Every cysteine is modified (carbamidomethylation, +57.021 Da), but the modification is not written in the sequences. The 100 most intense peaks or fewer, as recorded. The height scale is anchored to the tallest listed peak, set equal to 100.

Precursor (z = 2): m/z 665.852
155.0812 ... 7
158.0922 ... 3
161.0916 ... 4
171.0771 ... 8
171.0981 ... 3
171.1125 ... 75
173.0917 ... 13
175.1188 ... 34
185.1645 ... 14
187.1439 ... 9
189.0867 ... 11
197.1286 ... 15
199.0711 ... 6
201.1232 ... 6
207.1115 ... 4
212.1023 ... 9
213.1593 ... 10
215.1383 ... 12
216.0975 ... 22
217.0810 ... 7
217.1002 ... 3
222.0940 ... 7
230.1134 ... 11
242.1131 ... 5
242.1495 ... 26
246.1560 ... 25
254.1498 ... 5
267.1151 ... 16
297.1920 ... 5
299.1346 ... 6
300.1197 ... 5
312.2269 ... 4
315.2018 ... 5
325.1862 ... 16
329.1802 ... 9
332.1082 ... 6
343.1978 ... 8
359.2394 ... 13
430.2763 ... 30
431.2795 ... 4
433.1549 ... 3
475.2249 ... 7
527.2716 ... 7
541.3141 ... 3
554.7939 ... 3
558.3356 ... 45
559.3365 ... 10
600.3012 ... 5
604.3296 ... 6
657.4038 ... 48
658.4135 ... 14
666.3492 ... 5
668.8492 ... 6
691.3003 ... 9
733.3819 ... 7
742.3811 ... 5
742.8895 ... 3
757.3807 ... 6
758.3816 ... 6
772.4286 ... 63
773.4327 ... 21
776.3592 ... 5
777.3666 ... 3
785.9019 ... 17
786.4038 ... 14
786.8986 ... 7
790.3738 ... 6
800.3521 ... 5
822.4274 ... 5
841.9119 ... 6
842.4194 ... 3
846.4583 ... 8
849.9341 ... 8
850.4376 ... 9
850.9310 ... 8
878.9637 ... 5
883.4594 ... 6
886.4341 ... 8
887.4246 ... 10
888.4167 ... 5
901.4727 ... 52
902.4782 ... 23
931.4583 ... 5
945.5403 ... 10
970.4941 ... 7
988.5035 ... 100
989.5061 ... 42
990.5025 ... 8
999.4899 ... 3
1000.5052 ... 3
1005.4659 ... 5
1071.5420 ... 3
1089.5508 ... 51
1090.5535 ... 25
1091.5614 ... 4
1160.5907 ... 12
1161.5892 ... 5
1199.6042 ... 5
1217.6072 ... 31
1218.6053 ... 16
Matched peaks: y9 (988.5035), b2 (171.1125), y7 (772.4286), y8 (901.4727), y10 (1089.5508), y6 (657.4038), y5 (558.3356), y9 isotope (989.5061), y1 (175.1188), y12 (1217.6072), y4 (430.2763), b3 (242.1495), y2 (246.1560), y10 isotope (1090.5535), y8 isotope (902.4782), y7 isotope (773.4327), y12 isotope (1218.6053), b4-18 (325.1862), y3 (359.2394), int(AT) (173.0917), y11 (1160.5907), int(GAT) (230.1134), int(TS) (189.0867), y5 isotope (559.3365), int(GAT-18) (212.1023), y9 2nd isotope (990.5025), b4 (343.1978), int(TS-18) (171.0771), int(AT-18) (155.0812), y9-18 (970.4941), int(SE) (217.0810), int(SED) (332.1082), y8-18 (883.4594), int(SE-18) (199.0711), y12-18^2+ (600.3012), a4 (315.2018), y11 isotope (1161.5892), y12-18 (1199.6042), int(TS-28) (161.0916), y4 isotope (431.2795), y10 2nd isotope (1091.5614), y1-17 (158.0922), y5-17 (541.3141), y10-18 (1071.5420), int(TSED) (433.1549)
ID: LGATSEDVQALAR
Probability correct: 99%
Modifications: none
Molecular formula: C55H95N17O21
Calculated monoisotopic mass: 1329.6888 Da
Matched intensity: 69%
Cleavages seen: 12 of 12
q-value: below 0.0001
Protein's organism: Ruegeria pomeroyi
Measured neutral mass: 1329.689 Da

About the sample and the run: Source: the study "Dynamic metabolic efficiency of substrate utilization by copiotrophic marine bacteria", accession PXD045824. Species in the dataset: Alteromonas macleodii and Ruegeria pomeroyi DSS-3. Experimental condition: strain: DSS-3; material: cells; medium: acetate. Cleaved with trypsin. Data were collected on Orbitrap Fusion.